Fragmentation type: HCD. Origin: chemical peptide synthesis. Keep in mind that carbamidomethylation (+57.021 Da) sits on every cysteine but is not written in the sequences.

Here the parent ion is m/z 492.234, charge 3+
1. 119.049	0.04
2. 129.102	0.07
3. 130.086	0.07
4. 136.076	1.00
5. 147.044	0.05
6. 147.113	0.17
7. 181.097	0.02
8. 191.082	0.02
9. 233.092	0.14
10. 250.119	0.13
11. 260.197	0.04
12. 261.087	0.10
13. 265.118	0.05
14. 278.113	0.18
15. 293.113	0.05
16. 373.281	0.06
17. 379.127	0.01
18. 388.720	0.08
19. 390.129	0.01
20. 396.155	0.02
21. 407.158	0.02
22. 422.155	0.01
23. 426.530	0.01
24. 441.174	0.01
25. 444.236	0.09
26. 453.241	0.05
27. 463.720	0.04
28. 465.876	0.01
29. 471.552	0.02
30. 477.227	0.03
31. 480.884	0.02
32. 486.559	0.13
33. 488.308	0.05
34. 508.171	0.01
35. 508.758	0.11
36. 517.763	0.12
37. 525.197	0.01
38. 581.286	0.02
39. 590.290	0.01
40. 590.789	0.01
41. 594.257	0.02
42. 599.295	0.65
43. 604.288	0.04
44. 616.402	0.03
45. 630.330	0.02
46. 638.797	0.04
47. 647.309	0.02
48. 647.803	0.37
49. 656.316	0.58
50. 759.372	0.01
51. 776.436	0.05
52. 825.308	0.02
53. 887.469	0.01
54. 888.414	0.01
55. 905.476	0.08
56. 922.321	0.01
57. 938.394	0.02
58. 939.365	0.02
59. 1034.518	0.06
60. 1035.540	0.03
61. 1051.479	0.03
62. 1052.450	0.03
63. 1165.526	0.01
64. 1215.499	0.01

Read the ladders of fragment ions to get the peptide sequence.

Precursor (3+) at m/z 492.234: neutral mass 1473.680 Da.

The y series is read from the C-terminus and starts from water plus a proton (19.018):
y1 147.113: +128.095 = K
y2 260.197: +113.084 = L/I
y3 373.281: +113.084 = L/I
y4 488.308: +115.027 = D
y5 616.402: +128.094 = K
y6 776.436: +160.034 = C(+57.02)
y7 905.476: +129.040 = E
y8 1034.518: +129.042 = E
Gap from the last y ion to MH+: 440.17 = a gap of unknown composition

b ladder as read from the N-terminus, with a proton (1.007) as the base:
b2 278.113: +277.106 = a mass that would fit N + Y
b3 441.174: +163.061 = Y
b? 1215.499: +774.325 = a gap of unknown composition
(MH+ - H2O) less the final b ion: 241.18 = a mass that would fit K + L/I

Partial sequence: [277.106 Da]YEECKDLLK. Any L could be I.

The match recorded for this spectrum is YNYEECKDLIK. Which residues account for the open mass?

277.106: YN, 277.106 by calculation
The whole peptide comes to 1473.681 Da, against 1473.680 measured.

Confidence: almost certain
Ions assigned:
Y immonium 136.076
y_9++ 599.295
y_10++ 656.316
y_10-NH3++ 647.803
b_2 278.113
y_1 147.113
parent-NH3+++ 486.559
a_2 250.119
y_8++ 517.763
y_8-H2O++ 508.758
b_2-NH3 261.087
y_7-H2O++ 444.236
y_7 905.476
y_6++ 388.720
y_1-NH3 130.086
y_1-H2O 129.102
y_8 1034.518
y_3 373.281
y_7++ 453.241
internal-YE 293.113
y_4 488.308
internal-YE-CO 265.118
y_6 776.436
y_2 260.197
y_5 616.402
internal-NYE 407.158
y_10-H2O++ 647.309
y_7-H2O 887.469
b_9 1215.499
y_9-H2O++ 13C 590.789
internal-YEE 422.155
y_9-H2O++ 590.290
b_3 441.174